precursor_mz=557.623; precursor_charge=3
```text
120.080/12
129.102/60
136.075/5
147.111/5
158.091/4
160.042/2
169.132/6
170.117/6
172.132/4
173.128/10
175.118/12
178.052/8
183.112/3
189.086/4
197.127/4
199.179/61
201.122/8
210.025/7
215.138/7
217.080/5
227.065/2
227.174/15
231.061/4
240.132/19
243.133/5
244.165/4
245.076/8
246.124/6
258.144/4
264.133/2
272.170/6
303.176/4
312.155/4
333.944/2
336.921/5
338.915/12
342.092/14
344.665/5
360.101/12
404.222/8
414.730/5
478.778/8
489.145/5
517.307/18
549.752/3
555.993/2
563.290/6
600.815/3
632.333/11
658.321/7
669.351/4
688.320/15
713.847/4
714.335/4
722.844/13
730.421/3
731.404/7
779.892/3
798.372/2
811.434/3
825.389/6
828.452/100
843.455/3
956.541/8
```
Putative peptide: IIEDDEKPVDLTAGR - very high
Modifications: none
Calculated monoisotopic mass: 1669.8523 Da
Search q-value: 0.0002
Neutral mass: 1669.847 Da
Order not fixed by the main ion series: D5-E6, A13-G14
Peak identities:
158.09  y1-NH3
169.13  internal-PV-CO
175.12  y1
197.13  internal-PV
199.18  a2
215.14  internal-LT
217.08  internal-ED-CO
227.07  internal-ED-H2O
227.17  b2
231.06  internal-DD
240.13  internal-EK-H2O
243.13  internal-IE
245.08  internal-ED
258.14  internal-EK
303.18  y3
312.16  internal-PVD
342.09  internal-EDD-H2O
360.10  internal-EDD
404.22  y4
414.73  y8²⁺
478.78  y9²⁺
489.15  internal-EDDE
517.31  y5
600.82  y11²⁺
632.33  y6
658.32  y12²⁺
713.85  y13-H2O²⁺
714.34  y13-NH3²⁺
722.84  y13²⁺
731.40  y7
811.43  y8-NH3
825.39  b7-H2O
828.45  y8
956.54  y9

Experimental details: Sample details: organism: Rattus norvegicus. Cleaved with trypsin. The instrument was Q Exactive, and the fragmentation method was HCD.